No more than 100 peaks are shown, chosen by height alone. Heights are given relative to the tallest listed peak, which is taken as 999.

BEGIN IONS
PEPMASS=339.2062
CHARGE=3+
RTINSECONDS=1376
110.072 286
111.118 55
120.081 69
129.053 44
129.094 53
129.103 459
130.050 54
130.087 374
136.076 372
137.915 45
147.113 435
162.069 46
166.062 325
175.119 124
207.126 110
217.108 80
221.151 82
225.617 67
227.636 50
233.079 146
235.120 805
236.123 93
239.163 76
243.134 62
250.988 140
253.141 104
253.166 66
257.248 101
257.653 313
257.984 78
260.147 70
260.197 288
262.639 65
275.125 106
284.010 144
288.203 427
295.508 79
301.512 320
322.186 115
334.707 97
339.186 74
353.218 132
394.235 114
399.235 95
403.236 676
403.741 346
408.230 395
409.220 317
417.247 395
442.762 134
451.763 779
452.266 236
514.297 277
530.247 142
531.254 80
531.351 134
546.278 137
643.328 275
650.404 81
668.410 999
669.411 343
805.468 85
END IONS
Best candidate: LPHHSAILK (very strong, 99%)
Modified residues: none
Precursor neutral mass: 1014.597 Da
Peak annotations:
ion	m/z
imm H	110.072
y1-H2O	129.103
y1-NH3	130.087
y1	147.113
internal PH-CO	207.126
internal PH	235.120
internal PH M+1	236.123
b4^2	243.134
y2	260.197
internal HH	275.125
y8^3	301.512
y6^2	334.707
y7-H2O^2	394.235
y7^2	403.236
y7^2 M+1	403.741
internal HSAI	409.220
y8-H2O^2	442.762
y8^2	451.763
y8^2 M+1	452.266
internal PHHSA	530.247
internal PHHSA M+1	531.254
y5	531.351
b6	643.328
y6-H2O	650.404
y6	668.410
y6 M+1	669.411
y7	805.468

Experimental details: The biological source of the sample is Homo sapiens. The protease used was trypsin. Fragmentation method: HCD.